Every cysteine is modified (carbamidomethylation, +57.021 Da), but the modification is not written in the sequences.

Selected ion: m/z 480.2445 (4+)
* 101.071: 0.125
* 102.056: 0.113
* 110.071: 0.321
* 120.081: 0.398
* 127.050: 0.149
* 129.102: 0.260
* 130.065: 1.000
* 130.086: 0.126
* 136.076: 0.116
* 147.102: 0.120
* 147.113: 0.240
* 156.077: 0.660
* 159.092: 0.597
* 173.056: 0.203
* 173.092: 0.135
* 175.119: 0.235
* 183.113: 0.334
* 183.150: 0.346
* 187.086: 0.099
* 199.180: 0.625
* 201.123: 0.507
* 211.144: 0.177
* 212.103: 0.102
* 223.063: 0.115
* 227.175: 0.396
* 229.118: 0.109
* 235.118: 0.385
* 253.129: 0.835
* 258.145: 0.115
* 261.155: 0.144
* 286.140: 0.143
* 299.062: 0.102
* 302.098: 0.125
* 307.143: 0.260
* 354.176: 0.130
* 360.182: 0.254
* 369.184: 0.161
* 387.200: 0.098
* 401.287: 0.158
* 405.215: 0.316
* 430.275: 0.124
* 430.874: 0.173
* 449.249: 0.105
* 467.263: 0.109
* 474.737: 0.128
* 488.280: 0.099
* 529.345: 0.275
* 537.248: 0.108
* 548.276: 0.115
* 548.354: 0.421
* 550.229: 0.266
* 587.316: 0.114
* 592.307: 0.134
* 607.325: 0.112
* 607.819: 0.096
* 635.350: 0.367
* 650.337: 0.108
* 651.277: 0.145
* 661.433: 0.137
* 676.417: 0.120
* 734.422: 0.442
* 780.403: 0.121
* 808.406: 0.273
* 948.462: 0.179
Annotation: y1 +H (156.077), y2 +P (253.129), y3 +T (354.176), y4 +I (467.263), b4 (537.248), b5 +L (650.337), b6^2 +S (369.184), b7 +A (808.406), b9^2 +WT (548.276), y2-H2O (235.118), y4-H2O (449.249), b6-H2O^2 (360.182), internal GDI (286.140), immonium Q (101.071), immonium H (110.071), immonium W (159.092)
Hits:
1) RHDQLSAWTAGDIITPH (99%)
Mods: none | Theoretical neutral mass: 1916.9493 Da | Precursor mass error: -0.2 ppm | Bonds covered: 9 of 16 | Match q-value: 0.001

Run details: Sample source (organism): Chlamydomonas reinhardtii. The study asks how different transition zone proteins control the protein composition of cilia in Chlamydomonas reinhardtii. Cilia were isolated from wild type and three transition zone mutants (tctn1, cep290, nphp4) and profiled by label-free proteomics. Sample conditions: strain: 21gr (CC-1690, mt+); genotype: wild type; material: cilia. The protease here was trypsin. Data were collected with HCD fragmentation on Q Exactive HF.